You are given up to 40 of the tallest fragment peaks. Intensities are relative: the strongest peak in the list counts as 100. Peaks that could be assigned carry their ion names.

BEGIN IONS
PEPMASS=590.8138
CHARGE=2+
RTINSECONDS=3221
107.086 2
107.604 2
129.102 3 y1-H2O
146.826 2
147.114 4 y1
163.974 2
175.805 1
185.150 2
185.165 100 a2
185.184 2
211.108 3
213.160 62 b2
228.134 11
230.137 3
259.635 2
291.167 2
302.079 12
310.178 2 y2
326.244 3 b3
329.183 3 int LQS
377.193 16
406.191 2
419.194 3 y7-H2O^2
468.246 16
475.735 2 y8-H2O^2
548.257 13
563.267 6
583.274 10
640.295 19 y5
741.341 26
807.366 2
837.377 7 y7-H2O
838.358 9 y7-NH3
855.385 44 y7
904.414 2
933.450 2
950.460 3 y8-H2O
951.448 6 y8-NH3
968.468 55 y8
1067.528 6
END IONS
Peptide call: VILQSSDQYK
Match probability: 99%
Theoretical neutral mass: 1179.6136 Da; Backbone bonds with an ion: 5 of 9; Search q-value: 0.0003; Protein's organism: Liquorilactobacillus hordei; Order not shown by the fragments: V1-I2, Q4-S5, S6-Q8

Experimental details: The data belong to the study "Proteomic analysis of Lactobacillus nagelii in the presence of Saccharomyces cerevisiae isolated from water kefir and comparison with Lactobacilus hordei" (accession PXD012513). The sample: organism: Liquorilactobacillus hordei; strain: TMW 1.1822; material: whole culture cells; treatment: none (single culture); time: 10 hour; medium: water kefir medium. Peptides were generated by digestion with trypsin. Tandem mass spectra were obtained on Q Exactive HF by means of HCD fragmentation.